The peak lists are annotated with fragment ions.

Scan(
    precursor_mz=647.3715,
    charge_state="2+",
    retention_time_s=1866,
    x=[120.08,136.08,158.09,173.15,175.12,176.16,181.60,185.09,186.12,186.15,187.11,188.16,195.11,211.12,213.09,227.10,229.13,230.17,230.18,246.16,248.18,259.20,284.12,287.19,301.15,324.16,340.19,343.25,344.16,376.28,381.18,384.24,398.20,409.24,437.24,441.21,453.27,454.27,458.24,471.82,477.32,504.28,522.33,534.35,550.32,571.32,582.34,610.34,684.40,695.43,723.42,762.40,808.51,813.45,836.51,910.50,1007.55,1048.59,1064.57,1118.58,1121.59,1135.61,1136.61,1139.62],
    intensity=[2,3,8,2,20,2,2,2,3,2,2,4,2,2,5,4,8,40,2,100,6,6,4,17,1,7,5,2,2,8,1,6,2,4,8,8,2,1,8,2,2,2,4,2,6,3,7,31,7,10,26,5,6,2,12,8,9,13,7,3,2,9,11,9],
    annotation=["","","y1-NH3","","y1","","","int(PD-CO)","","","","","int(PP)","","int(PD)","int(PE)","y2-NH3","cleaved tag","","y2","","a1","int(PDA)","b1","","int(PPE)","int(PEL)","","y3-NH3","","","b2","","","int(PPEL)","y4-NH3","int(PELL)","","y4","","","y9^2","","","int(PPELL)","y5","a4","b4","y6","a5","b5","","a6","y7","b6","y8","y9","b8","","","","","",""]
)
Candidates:
#1 [+229.1629]-GPPELLPDAR: 99%
Formula: C55[13C]4H97N14[15N]O17
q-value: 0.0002
Precursor neutral mass: 1292.728 Da
Stretches of unproven order: P7-D8

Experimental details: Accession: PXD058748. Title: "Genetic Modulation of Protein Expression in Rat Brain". The sample was obtained from Rattus norvegicus. Experimental condition: material: whole brain. The protease here was trypsin. Setup: Orbitrap Fusion, HCD.